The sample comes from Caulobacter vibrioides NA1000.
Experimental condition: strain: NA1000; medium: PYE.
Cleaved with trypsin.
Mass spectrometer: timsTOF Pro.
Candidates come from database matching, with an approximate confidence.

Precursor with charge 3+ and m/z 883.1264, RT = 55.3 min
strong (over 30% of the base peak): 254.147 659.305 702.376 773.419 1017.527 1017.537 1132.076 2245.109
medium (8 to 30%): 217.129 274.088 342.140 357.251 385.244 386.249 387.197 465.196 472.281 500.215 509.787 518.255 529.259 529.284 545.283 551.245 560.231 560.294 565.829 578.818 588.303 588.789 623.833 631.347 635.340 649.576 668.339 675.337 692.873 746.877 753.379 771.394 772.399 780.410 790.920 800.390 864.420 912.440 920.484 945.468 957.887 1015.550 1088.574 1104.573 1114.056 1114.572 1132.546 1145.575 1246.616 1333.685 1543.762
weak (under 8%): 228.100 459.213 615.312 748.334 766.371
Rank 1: VTAIPEGFEVIGTSTGAPFAAIANDAK (prob. 90%)
PTMs: none | Calculated mass: 2646.3541 Da | Precursor error: +1.2 ppm | Matched intensity: 45% | Cleavages seen: 11 of 26 | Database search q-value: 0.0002 | From protein: GMP synthase [glutamine-hydrolyzing] (guaA, B8GVI7) | Taxon: Caulobacter vibrioides | Precursor neutral mass: 2646.357 Da | Residues whose order the peaks leave open: V1-I4, P5-T13, A23-K27
Marked peaks: 518.255 y5 | 631.347 y6 | 702.376 y7 | 773.419 y8 | 920.484 y9 | 1017.537 y10 | 1088.574 y11 | 1145.575 y12 | 623.833 y13 2+ | 1333.685 y14 | 1132.076 y23 2+ | 385.244 b4 | 615.312 y13-NH3 2+ | 2245.109 y23-H2O | 254.147 b3-H2O | 357.251 a4 | 659.305 internal-PEGFEV